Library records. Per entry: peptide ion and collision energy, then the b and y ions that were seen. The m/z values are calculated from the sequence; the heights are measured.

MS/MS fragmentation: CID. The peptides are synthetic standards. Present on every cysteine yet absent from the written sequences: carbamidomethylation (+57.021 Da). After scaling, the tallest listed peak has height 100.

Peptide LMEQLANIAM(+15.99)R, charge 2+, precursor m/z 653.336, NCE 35
#1 245.132 (7) (b(2))
#2 322.154 (16) (y(2))
#3 346.181 (1) (y(6)^2+)
#4 374.174 (8) (b(3))
#5 393.191 (59) (y(3))
#6 402.723 (2) (y(7)^2+)
#7 466.753 (4) (y(8)^2+)
#8 502.233 (14) (b(4))
#9 506.276 (26) (y(4))
#10 531.274 (19) (y(9)^2+)
#11 596.794 (13) (y(10)^2+)
#12 615.317 (45) (b(5))
#13 620.318 (80) (y(5))
#14 686.354 (29) (b(6))
#15 691.356 (100) (y(6))
#16 800.397 (12) (b(7))
#17 804.440 (38) (y(7))
#18 913.481 (34) (b(8))
#19 932.498 (27) (y(8))
#20 984.518 (12) (b(9))
#21 1061.541 (25) (y(9))
#22 1131.554 (12) (b(10))
#23 1192.581 (1) (y(10))

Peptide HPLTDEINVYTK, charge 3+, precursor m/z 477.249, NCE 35
#1 147.113 (1) (y(1))
#2 206.116 (1) (y(3)^2+)
#3 225.129 (1) (b(4)^2+)
#4 235.119 (4) (b(2))
#5 248.160 (2) (y(2))
#6 255.650 (2) (y(4)^2+)
#7 282.642 (1) (b(5)^2+)
#8 312.671 (11) (y(5)^2+)
#9 347.164 (14) (b(6)^2+)
#10 348.203 (5) (b(3))
#11 369.213 (9) (y(6)^2+)
#12 403.706 (53) (b(7)^2+)
#13 411.224 (15) (y(3))
#14 433.735 (20) (y(7)^2+)
#15 449.251 (11) (b(4))
#16 460.727 (20) (b(8)^2+)
#17 491.248 (2) (y(8)^2+)
#18 510.261 (48) (b(9)^2+)
#19 510.292 (48) (y(4))
#20 541.772 (3) (y(9)^2+)
#21 564.278 (14) (b(5))
#22 591.793 (3) (b(10)^2+)
#23 598.314 (3) (y(10)^2+)
#24 624.335 (61) (y(5))
#25 642.317 (4) (b(11)^2+)
#26 646.840 (6) (y(11)^2+)
#27 693.320 (100) (b(6))
#28 737.419 (9) (y(6))
#29 806.404 (19) (b(7))
#30 866.462 (1) (y(7))
#31 920.447 (15) (b(8))
#32 981.489 (1) (y(8))
#33 1019.516 (1) (b(9))

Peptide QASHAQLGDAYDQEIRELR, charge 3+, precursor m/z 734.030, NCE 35
#1 209.126 (2) (y(3)^2+)
#2 212.601 (1) (b(4)^2+)
#3 248.119 (1) (b(5)^2+)
#4 287.135 (2) (b(3))
#5 287.177 (2) (y(4)^2+)
#6 288.203 (8) (y(2))
#7 312.148 (1) (b(6)^2+)
#8 343.719 (6) (y(5)^2+)
#9 397.201 (2) (b(8)^2+)
#10 408.240 (3) (y(6)^2+)
#11 417.246 (4) (y(3))
#12 424.194 (4) (b(4))
#13 472.270 (77) (y(7)^2+)
#14 490.233 (5) (b(10)^2+)
#15 495.231 (3) (b(5))
#16 529.783 (7) (y(8)^2+)
#17 571.765 (4) (b(11)^2+)
#18 573.347 (5) (y(4))
#19 611.315 (23) (y(9)^2+)
#20 623.290 (5) (b(6))
#21 629.278 (70) (b(12)^2+)
#22 646.833 (100) (y(10)^2+)
#23 686.431 (7) (y(5))
#24 693.308 (11) (b(13)^2+)
#25 704.347 (19) (y(11)^2+)
#26 732.857 (7) (y(12)^2+)
#27 789.400 (46) (y(13)^2+)
#28 793.395 (4) (b(8))
#29 814.371 (3) (b(15)^2+)
#30 815.473 (6) (y(6))
#31 853.429 (36) (y(14)^2+)
#32 888.947 (77) (y(15)^2+)
#33 892.422 (16) (b(16)^2+)
#34 908.422 (5) (b(9))
#35 943.532 (7) (y(7))
#36 957.477 (25) (y(16)^2+)
#37 979.459 (20) (b(10))
#38 1000.993 (41) (y(17)^2+)
#39 1036.511 (5) (y(18)^2+)
#40 1058.559 (4) (y(8))
#41 1221.622 (2) (y(9))
#42 1257.549 (8) (b(12))
#43 1292.659 (3) (y(10))
#44 1407.686 (1) (y(11))

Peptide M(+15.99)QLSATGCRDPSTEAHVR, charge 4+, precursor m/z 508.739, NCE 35
#1 175.119 (3) (y(1))
#2 204.447 (1) (y(5)^3+)
#3 206.127 (5) (y(3)^2+)
#4 238.129 (1) (y(6)^3+)
#5 241.645 (10) (y(4)^2+)
#6 267.140 (1) (y(7)^3+)
#7 274.187 (4) (y(2))
#8 276.101 (15) (b(2))
#9 299.491 (1) (y(8)^3+)
#10 306.167 (3) (y(5)^2+)
#11 356.690 (4) (y(6)^2+)
#12 389.185 (14) (b(3))
#13 389.867 (4) (y(10)^3+)
#14 400.206 (3) (y(7)^2+)
#15 411.246 (13) (y(3))
#16 443.211 (7) (y(11)^3+)
#17 448.733 (36) (y(8)^2+)
#18 462.218 (12) (y(12)^3+)
#19 476.217 (20) (b(4))
#20 482.283 (100) (y(4))
#21 495.900 (48) (y(13)^3+)
#22 511.231 (1) (b(9)^2+)
#23 519.579 (8) (y(14)^3+)
#24 547.254 (3) (b(5))
#25 548.590 (87) (y(15)^3+)
#26 568.745 (13) (b(10)^2+)
#27 584.297 (7) (y(10)^2+)
#28 586.285 (96) (y(16)^3+)
#29 586.923 (96) (b(16)^3+)
#30 611.326 (18) (y(5))
#31 617.271 (6) (b(11)^2+)
#32 619.945 (6) (b(17)^3+)
#33 628.971 (9) (y(17)^3+)
#34 648.302 (10) (b(6))
#35 660.787 (7) (b(12)^2+)
#36 664.312 (11) (y(11)^2+)
#37 692.823 (20) (y(12)^2+)
#38 705.324 (8) (b(7))
#39 711.311 (3) (b(13)^2+)
#40 712.374 (7) (y(6))
#41 743.347 (16) (y(13)^2+)
#42 775.832 (4) (b(14)^2+)
#43 778.865 (13) (y(14)^2+)
#44 799.406 (2) (y(7))
#45 811.351 (1) (b(15)^2+)
#46 822.381 (8) (y(15)^2+)
#47 865.354 (1) (b(8))
#48 878.923 (1) (y(16)^2+)
#49 879.880 (1) (b(16)^2+)
#50 896.458 (1) (y(8))
#51 1011.485 (1) (y(9))
#52 1136.482 (1) (b(10))
#53 1233.535 (1) (b(11))

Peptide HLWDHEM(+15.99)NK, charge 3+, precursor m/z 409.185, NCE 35
#1 131.081 (1) (y(2)^2+)
#2 147.113 (12) (y(1))
#3 219.118 (1) (b(3)^2+)
#4 251.150 (70) (b(2))
#5 261.156 (5) (y(2))
#6 269.121 (1) (y(4)^2+)
#7 276.632 (2) (b(4)^2+)
#8 337.650 (77) (y(5)^2+)
#9 345.161 (77) (b(5)^2+)
#10 395.163 (14) (y(6)^2+)
#11 408.191 (1) (y(3))
#12 409.683 (1) (b(6)^2+)
#13 437.230 (4) (b(3))
#14 483.200 (27) (b(7)^2+)
#15 488.203 (66) (y(7)^2+)
#16 537.234 (44) (y(4))
#17 540.222 (68) (b(8)^2+)
#18 544.745 (100) (y(8)^2+)
#19 552.257 (48) (b(4))
#20 674.293 (5) (y(5))
#21 689.315 (14) (b(5))
#22 789.320 (5) (y(6))
#23 818.358 (3) (b(6))
#24 975.399 (1) (y(7))

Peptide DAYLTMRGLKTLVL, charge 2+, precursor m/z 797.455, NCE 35
#1 231.170 (1) (y(2))
#2 344.254 (2) (y(3))
#3 350.135 (17) (b(3))
#4 372.255 (1) (y(7)^2+)
#5 426.208 (1) (b(7)^2+)
#6 445.302 (2) (y(4))
#7 450.305 (1) (y(8)^2+)
#8 454.718 (1) (b(8)^2+)
#9 463.219 (5) (b(4))
#10 511.260 (2) (b(9)^2+)
#11 564.266 (6) (b(5))
#12 566.350 (5) (y(10)^2+)
#13 573.397 (9) (y(5))
#14 575.308 (4) (b(10)^2+)
#15 622.892 (3) (y(11)^2+)
#16 625.832 (20) (b(11)^2+)
#17 682.374 (23) (b(12)^2+)
#18 686.481 (3) (y(6))
#19 695.307 (3) (b(6))
#20 704.423 (10) (y(12)^2+)
#21 731.908 (33) (b(13)^2+)
#22 739.942 (20) (y(13)^2+)
#23 743.503 (4) (y(7))
#24 851.408 (23) (b(7))
#25 899.604 (21) (y(8))
#26 908.429 (6) (b(8))
#27 1021.514 (100) (b(9))
#28 1030.644 (6) (y(9))
#29 1131.692 (10) (y(10))
#30 1149.609 (33) (b(10))
#31 1244.776 (3) (y(11))
#32 1250.656 (4) (b(11))
#33 1363.740 (2) (b(12))
#34 1407.839 (1) (y(12))
#35 1462.809 (1) (b(13))

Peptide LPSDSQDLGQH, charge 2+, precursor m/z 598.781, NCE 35
#1 211.144 (3) (b(2))
#2 284.135 (1) (y(2))
#3 285.138 (1) (y(5)^2+)
#4 298.176 (1) (b(3))
#5 341.157 (7) (y(3))
#6 349.167 (1) (y(6)^2+)
#7 392.683 (1) (y(7)^2+)
#8 413.203 (4) (b(4))
#9 450.196 (1) (y(8)^2+)
#10 454.241 (21) (y(4))
#11 493.712 (1) (y(9)^2+)
#12 500.235 (1) (b(5))
#13 542.239 (100) (y(10)^2+)
#14 569.268 (6) (y(5))
#15 628.294 (2) (b(6))
#16 697.326 (3) (y(6))
#17 743.321 (21) (b(7))
#18 784.358 (11) (y(7))
#19 856.405 (3) (b(8))
#20 899.385 (7) (y(8))
#21 913.426 (1) (b(9))
#22 986.417 (20) (y(9))
#23 1041.485 (9) (b(10))
#24 1083.470 (3) (y(10))

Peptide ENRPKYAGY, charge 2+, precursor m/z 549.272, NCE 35
#1 182.081 (29) (y(1))
#2 239.103 (20) (y(2))
#3 244.093 (1) (b(2))
#4 301.153 (1) (y(5)^2+)
#5 310.140 (11) (y(3))
#6 349.679 (1) (y(6)^2+)
#7 394.706 (5) (b(6)^2+)
#8 400.194 (29) (b(3))
#9 427.730 (9) (y(7)^2+)
#10 430.225 (15) (b(7)^2+)
#11 458.735 (56) (b(8)^2+)
#12 473.203 (12) (y(4))
#13 484.751 (100) (y(8)^2+)
#14 497.247 (3) (b(4))
#15 601.298 (1) (y(5))
#16 625.342 (26) (b(5))
#17 698.351 (27) (y(6))
#18 788.405 (34) (b(6))
#19 854.452 (4) (y(7))
#20 859.442 (18) (b(7))
#21 916.464 (8) (b(8))
#22 968.495 (1) (y(8))

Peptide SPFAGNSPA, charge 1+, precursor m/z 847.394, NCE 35
#1 274.140 (1) (y(3))
#2 332.160 (4) (b(3))
#3 388.183 (1) (y(4))
#4 403.198 (9) (b(4))
#5 445.204 (4) (y(5))
#6 460.219 (8) (b(5))
#7 516.241 (25) (y(6))
#8 574.262 (22) (b(6))
#9 661.294 (100) (b(7))
#10 663.310 (12) (y(7))
#11 758.347 (4) (b(8))
#12 760.362 (2) (y(8))

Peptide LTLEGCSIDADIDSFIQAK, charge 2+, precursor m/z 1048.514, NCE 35
#1 328.223 (4) (b(3))
#2 346.208 (11) (y(3))
#3 457.266 (5) (b(4))
#4 459.293 (10) (y(4))
#5 514.287 (2) (b(5))
#6 554.288 (1) (y(10)^2+)
#7 606.361 (9) (y(5))
#8 668.343 (1) (y(12)^2+)
#9 674.318 (5) (b(6))
#10 693.393 (28) (y(6))
#11 761.350 (5) (b(7))
#12 808.420 (42) (y(7))
#13 820.385 (6) (y(15)^2+)
#14 874.434 (12) (b(8))
#15 884.907 (13) (y(16)^2+)
#16 921.504 (27) (y(8))
#17 941.449 (30) (y(17)^2+)
#18 989.461 (21) (b(9))
#19 991.972 (4) (y(18)^2+)
#20 1036.531 (45) (y(9))
#21 1060.498 (3) (b(10))
#22 1107.568 (39) (y(10))
#23 1175.525 (16) (b(11))
#24 1222.595 (100) (y(11))
#25 1288.609 (9) (b(12))
#26 1335.679 (23) (y(12))
#27 1403.636 (13) (b(13))
#28 1422.711 (37) (y(13))
#29 1490.668 (4) (b(14))
#30 1582.742 (8) (y(14))
#31 1637.736 (4) (b(15))
#32 1639.763 (23) (y(15))
#33 1750.820 (7) (b(16))
#34 1768.806 (3) (y(16))
#35 1878.879 (4) (b(17))
#36 1881.890 (1) (y(17))
#37 1949.916 (2) (b(18))

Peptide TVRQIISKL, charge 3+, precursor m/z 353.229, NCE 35
#1 132.102 (4) (y(1))
#2 174.118 (2) (y(3)^2+)
#3 179.116 (1) (b(3)^2+)
#4 201.123 (11) (b(2))
#5 230.660 (6) (y(4)^2+)
#6 243.145 (5) (b(4)^2+)
#7 260.197 (1) (y(2))
#8 287.202 (7) (y(5)^2+)
#9 299.687 (17) (b(5)^2+)
#10 347.229 (66) (y(3))
#11 357.224 (1) (b(3))
#12 399.745 (1) (b(7)^2+)
#13 429.282 (100) (y(7)^2+)
#14 460.313 (39) (y(4))
#15 463.793 (15) (b(8)^2+)
#16 478.816 (14) (y(8)^2+)
#17 485.283 (8) (b(4))
#18 573.397 (4) (y(5))
#19 598.367 (10) (b(5))
#20 701.456 (1) (y(6))
#21 711.451 (1) (b(6))
#22 798.483 (1) (b(7))

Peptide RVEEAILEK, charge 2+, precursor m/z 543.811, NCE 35
#1 256.177 (1) (b(2))
#2 257.635 (1) (b(4)^2+)
#3 276.155 (16) (y(2))
#4 287.184 (1) (y(5)^2+)
#5 293.153 (1) (b(5)^2+)
#6 349.695 (2) (b(6)^2+)
#7 385.219 (9) (b(3))
#8 389.239 (24) (y(3))
#9 406.237 (2) (b(7)^2+)
#10 416.227 (1) (y(7)^2+)
#11 465.761 (1) (y(8)^2+)
#12 502.324 (5) (y(4))
#13 514.262 (22) (b(4))
#14 573.361 (14) (y(5))
#15 585.299 (23) (b(5))
#16 698.383 (94) (b(6))
#17 702.403 (8) (y(6))
#18 811.467 (100) (b(7))
#19 831.446 (3) (y(7))
#20 930.514 (5) (y(8))
#21 940.510 (92) (b(8))

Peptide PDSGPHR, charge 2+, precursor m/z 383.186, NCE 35
#1 175.119 (26) (y(1))
#2 213.087 (62) (b(2))
#3 277.146 (42) (y(5)^2+)
#4 296.130 (3) (b(6)^2+)
#5 300.119 (11) (b(3))
#6 312.178 (8) (y(2))
#7 334.659 (8) (y(6)^2+)
#8 357.140 (10) (b(4))
#9 409.231 (18) (y(3))
#10 454.193 (2) (b(5))
#11 466.252 (19) (y(4))
#12 553.284 (100) (y(5))
#13 591.252 (19) (b(6))
#14 668.311 (34) (y(6))

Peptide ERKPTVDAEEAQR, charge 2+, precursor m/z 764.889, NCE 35
#1 286.151 (4) (b(2))
#2 303.178 (1) (y(2))
#3 374.215 (19) (y(3))
#4 413.725 (1) (b(7)^2+)
#5 414.246 (4) (b(3))
#6 459.220 (1) (y(8)^2+)
#7 503.257 (19) (y(4))
#8 578.286 (1) (b(10)^2+)
#9 612.346 (1) (b(5))
#10 622.318 (5) (y(11)^2+)
#11 632.300 (1) (y(5))
#12 677.833 (9) (b(12)^2+)
#13 700.368 (69) (y(12)^2+)
#14 703.337 (100) (y(6))
#15 711.415 (24) (b(6))
#16 818.364 (4) (y(7))
#17 826.442 (56) (b(7))
#18 917.432 (3) (y(8))
#19 1018.480 (2) (y(9))
#20 1026.521 (18) (b(9))
#21 1115.533 (33) (y(10))
#22 1155.564 (12) (b(10))
#23 1226.601 (2) (b(11))
#24 1243.628 (14) (y(11))
#25 1354.660 (7) (b(12))